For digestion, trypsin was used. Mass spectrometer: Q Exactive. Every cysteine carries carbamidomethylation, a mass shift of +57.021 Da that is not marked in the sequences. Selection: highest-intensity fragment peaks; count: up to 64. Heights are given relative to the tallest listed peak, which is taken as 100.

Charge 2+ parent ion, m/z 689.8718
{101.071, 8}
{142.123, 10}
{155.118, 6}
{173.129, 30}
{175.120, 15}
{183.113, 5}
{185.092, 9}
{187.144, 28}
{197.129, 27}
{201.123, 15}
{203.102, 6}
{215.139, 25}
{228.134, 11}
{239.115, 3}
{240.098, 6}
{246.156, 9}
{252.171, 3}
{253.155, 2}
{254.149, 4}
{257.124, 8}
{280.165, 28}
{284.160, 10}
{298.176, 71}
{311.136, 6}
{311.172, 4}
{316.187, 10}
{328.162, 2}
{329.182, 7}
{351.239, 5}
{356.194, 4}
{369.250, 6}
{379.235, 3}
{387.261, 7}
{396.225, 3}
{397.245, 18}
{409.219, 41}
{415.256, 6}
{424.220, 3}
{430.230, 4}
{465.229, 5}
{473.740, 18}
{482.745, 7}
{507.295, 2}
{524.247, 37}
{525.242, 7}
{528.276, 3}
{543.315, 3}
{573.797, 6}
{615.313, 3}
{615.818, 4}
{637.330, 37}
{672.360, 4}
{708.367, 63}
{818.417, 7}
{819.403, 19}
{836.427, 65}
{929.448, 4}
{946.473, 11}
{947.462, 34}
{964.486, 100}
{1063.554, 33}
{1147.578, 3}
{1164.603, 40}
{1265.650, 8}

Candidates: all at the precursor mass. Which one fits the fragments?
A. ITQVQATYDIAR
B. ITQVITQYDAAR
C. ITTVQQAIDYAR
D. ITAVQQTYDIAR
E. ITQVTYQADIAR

ITTVQQAIDYAR, labeled C. Matched b and y ions per candidate: 6 for A, 5 for B, 16 for C, 6 for D and 7 for E.

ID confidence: high, 99%
Ions assigned:
175.120,y1
246.156,y2
409.219,y3
524.247,y4
637.330,y5
708.367,y6
836.427,y7
964.486,y8
482.745,y8²⁺
1063.554,y9
1164.603,y10
1265.650,y11
215.139,b2
316.187,b3
415.256,b4
543.315,b5
818.417,y7-H2O
819.403,y7-NH3
946.473,y8-H2O
947.462,y8-NH3
473.740,y8-H2O²⁺
1147.578,y10-NH3
573.797,y10-H2O²⁺
197.129,b2-H2O
298.176,b3-H2O
397.245,b4-H2O
187.144,a2
387.261,a4
173.129,TV-CO internal
183.113,TV-H2O internal
185.092,TT-H2O internal
201.123,TV internal
203.102,TT internal
228.134,VQ internal
257.124,QQ internal
311.172,TVQ-H2O internal
328.162,QQA internal
329.182,TVQ internal
356.194,VQQ internal
430.230,TTVQ internal
101.071,immonium Q